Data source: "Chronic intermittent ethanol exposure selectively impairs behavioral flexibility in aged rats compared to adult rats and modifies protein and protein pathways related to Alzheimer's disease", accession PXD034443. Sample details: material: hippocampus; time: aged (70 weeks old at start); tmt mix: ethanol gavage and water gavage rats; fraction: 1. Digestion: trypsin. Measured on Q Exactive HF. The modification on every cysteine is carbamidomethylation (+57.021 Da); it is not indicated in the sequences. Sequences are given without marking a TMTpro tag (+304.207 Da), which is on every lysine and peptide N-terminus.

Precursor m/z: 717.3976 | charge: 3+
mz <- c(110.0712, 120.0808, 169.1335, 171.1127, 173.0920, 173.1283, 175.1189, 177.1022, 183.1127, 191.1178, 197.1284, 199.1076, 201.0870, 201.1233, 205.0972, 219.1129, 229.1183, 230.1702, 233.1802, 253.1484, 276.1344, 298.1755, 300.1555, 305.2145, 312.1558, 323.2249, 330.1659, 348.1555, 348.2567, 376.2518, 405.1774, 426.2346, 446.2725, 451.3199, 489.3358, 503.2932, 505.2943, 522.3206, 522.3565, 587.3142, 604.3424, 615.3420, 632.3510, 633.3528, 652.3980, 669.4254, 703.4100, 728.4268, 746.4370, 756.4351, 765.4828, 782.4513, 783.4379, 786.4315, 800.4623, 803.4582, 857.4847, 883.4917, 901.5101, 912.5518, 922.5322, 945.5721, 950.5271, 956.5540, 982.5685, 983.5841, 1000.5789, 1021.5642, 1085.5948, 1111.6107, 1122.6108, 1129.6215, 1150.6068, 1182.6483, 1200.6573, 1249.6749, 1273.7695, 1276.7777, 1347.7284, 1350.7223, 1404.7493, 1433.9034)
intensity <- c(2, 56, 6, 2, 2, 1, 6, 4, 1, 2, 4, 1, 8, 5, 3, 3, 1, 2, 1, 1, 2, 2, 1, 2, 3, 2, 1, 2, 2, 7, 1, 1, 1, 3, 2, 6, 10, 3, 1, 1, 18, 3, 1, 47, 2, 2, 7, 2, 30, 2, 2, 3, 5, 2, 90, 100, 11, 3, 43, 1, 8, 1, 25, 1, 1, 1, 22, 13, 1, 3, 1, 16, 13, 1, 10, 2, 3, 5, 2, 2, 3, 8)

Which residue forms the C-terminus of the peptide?
R, arginine.

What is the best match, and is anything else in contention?
AEQLGFAEVTPVTGASLR
Probability correct: 0.99

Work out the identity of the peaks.
120.08 = immonium F; 169.13 = internal PV-CO; 171.11 = internal LG; 173.09 = internal AE-CO; 173.13 = internal VT-CO; 175.12 = y1; 177.10 = internal GF-CO; 183.11 = internal VT-H2O; 191.12 = internal FA-CO; 197.13 = internal PV; 199.11 = internal TP; 201.09 = internal AE; 201.12 = internal VT; 205.10 = internal GF; 219.11 = internal FA; 229.12 = internal EV; 276.13 = internal GFA; 298.18 = internal VTP; 300.16 = internal AEV; 305.21 = cleaved tag; 312.16 = internal EVT-H2O; 330.17 = internal EVT; 348.16 = internal FAE; 348.26 = a1; 376.25 = b1; 405.18 = internal GFAE; 426.23 = internal PVTGA; 446.27 = y4; 503.29 = y5; 505.29 = b2; 587.31 = y6-NH3; 604.34 = y6; 615.34 = b3-H2O; 633.35 = b3; 703.41 = y7; 728.43 = b4-H2O; 746.44 = b4; 782.45 = y8-H2O; 783.44 = y8-NH3; 786.43 = b5-NH3; 800.46 = y8; 803.46 = b5; 883.49 = y9-H2O; 901.51 = y9; 922.53 = a6; 950.53 = b6; 982.57 = y10-H2O; 1000.58 = y10; 1021.56 = b7; 1111.61 = y11-H2O; 1122.61 = a8; 1129.62 = y11; 1150.61 = b8; 1182.65 = y12-H2O; 1200.66 = y12; 1249.67 = b9; 1347.73 = y13; 1350.72 = b10; 1404.75 = y14